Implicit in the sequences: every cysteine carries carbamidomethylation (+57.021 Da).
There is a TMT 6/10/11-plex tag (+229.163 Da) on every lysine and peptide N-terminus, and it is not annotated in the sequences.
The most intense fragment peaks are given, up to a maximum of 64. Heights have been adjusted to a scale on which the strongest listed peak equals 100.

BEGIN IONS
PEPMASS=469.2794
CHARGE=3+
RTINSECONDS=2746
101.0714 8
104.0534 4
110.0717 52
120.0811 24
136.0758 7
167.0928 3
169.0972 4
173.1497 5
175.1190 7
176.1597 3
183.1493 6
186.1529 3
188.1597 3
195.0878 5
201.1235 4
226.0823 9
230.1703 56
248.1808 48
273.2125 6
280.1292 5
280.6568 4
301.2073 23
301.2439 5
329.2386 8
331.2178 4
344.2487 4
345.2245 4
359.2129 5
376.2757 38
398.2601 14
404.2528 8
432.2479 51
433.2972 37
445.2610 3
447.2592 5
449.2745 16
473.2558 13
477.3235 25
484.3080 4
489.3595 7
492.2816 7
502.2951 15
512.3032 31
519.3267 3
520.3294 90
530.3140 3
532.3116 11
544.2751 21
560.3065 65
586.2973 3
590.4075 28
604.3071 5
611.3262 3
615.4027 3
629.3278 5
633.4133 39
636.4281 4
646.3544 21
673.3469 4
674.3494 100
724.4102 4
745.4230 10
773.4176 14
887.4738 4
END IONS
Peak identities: 101.0714 -> imm(Q); 104.0534 -> imm(M); 201.1235 -> LS internal; 230.1703 -> whole tag; 273.2125 -> a1; 301.2073 -> b1; 376.2757 -> y1; 404.2528 -> a2; 432.2479 -> b2; 433.2972 -> y2; 520.3294 -> y3; 532.3116 -> a3; 560.3065 -> b3; 615.4027 -> y4-H2O; 633.4133 -> y4; 646.3544 -> a4; 674.3494 -> b4; 745.4230 -> a5; 773.4176 -> b5
Leading candidate: AMQNVLSGK (confidence 0.99)
Modifications: only the fixed ones
Elemental formula: C55[13C]8H110N14[15N]2O17S
Error: -0.1 ppm
Share of listed intensity explained: 57%
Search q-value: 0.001
Neutral mass: 1404.816 Da
Stretches of unproven order: none

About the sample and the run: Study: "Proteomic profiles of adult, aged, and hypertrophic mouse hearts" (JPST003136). Derived from Mus musculus. The proteins underwent trypsin digestion. How were the spectra acquired? On Q Exactive, using HCD.